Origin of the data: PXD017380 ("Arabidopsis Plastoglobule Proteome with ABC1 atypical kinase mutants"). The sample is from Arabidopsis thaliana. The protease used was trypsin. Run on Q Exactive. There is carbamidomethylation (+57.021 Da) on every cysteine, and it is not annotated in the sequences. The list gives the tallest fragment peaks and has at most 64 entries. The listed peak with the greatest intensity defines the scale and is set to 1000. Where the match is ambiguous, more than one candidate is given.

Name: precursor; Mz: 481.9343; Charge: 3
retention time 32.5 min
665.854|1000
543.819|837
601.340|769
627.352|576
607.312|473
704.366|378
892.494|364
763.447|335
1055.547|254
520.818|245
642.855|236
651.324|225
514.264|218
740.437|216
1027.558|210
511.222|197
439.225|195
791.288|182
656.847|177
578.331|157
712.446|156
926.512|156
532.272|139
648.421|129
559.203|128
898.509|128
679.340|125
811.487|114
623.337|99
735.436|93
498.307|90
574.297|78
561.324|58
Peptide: LEDLRIPPAYT(fo)K - 85% or other - 15%
Mods: formylation on T11; Elemental formula: C66H106N16O20; Calculated monoisotopic mass: 1442.7769 Da; Intensity explained: 58%; Residues whose order the peaks leave open: L4-R5, P8-A9, Y10-K12
Fragment assignments: 665.854 (y11(2+)), 543.819 (y9(2+)), 601.340 (y10(2+)), 627.352 (b5), 607.312 (y5), 704.366 (y6), 514.264 (int. EDLR), 740.437 (b6), 439.225 (y3), 656.847 (y11-H2O(2+)), 712.446 (a6), 498.307 (int. DLRI)